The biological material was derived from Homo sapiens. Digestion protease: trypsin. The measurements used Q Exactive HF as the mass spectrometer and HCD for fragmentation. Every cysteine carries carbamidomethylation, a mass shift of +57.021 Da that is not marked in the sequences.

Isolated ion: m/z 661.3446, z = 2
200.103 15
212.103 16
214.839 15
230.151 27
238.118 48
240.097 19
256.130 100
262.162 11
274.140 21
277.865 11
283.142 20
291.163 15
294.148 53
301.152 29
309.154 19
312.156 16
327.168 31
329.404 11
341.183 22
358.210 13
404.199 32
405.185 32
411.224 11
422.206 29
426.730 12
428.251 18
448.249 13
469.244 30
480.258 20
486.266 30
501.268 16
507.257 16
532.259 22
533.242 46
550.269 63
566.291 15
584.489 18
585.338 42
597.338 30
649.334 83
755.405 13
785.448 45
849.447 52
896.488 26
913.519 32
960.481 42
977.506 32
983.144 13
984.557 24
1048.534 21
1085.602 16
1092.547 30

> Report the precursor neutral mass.
Take the m/z, subtract 1.00728, multiply what remains by 2, and you get 1320.675 Da.

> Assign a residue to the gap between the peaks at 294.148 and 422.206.
They sit 128.058 apart, and that matches glutamine (Q) (residue mass 128.059).

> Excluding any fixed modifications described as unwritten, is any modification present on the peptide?
Yes. Present: lactylation on K6 and oxidation on M10.

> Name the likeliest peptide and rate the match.
1. ATTAQK[Lactyl]VQQM[Oxidation]K	fairly confident

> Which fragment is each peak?
294.148 y2 +M[Oxidation]K
422.206 y3 +Q
550.269 y4 +Q
649.334 y5 +V
849.447 y6 +K[Lactyl]
977.506 y7 +Q
1048.534 y8 +A
274.140 b3 +ATT
230.151 y2-CH4SO
358.210 y3-CH4SO
404.199 y3-H2O
405.185 y3-NH3
486.266 y4-CH4SO
533.242 y4-NH3
585.338 y5-CH4SO
785.448 y6-CH4SO
960.481 y7-NH3
566.291 y9-H2O++
256.130 b3-H2O
327.168 b4-H2O
200.103 internal-AQ
283.142 internal-TAQ-H2O
301.152 internal-TAQ
428.251 internal-QK[Lactyl]V
501.268 internal-TAQK[Lactyl]